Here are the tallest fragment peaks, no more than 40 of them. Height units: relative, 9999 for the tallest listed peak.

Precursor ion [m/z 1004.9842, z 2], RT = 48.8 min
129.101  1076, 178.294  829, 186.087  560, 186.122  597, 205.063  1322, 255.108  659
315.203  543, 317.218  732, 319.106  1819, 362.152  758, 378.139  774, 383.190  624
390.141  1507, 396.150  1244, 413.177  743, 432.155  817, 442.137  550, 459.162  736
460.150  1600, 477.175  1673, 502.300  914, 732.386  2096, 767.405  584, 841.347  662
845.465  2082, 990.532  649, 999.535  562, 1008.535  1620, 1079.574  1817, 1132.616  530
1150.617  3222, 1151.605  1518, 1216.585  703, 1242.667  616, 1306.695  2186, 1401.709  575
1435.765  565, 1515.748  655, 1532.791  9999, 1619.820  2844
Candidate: GM(ox)NASPEGVAAYLTENAGKL, almost certain
Molecular formula: C85H137N23O31S; Monoisotopic mass: 2007.9572 Da; Mass error: -1.6 ppm; Cleavages seen: 12 of 19; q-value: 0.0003; Order not shown by the fragments: G1-M2, P6-E7, G8-V9, T14-E15, N16-A17, G18-L20
What each peak is: 186.09 is internal NA, 186.12 is internal GK, 205.06 is b2, 255.11 is b3-CH4SO, 317.22 is y3, 319.11 is b3, 383.19 is internal PEGV, 390.14 is b4, 413.18 is b5-CH4SO, 459.16 is b5-H2O, 460.15 is b5-NH3, 477.18 is b5, 502.30 is y5, 732.39 is y7, 841.35 is b9-H2O, 845.47 is y8, 990.53 is y9-H2O, 1008.54 is y9, 1079.57 is y10, 1150.62 is y11, 1306.70 is y13, 1515.75 is y15-NH3, 1532.79 is y15, 1619.82 is y16

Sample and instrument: Proteolysis: trypsin. Mass spectrometer: LTQ Orbitrap Elite. Fragmentation method: HCD.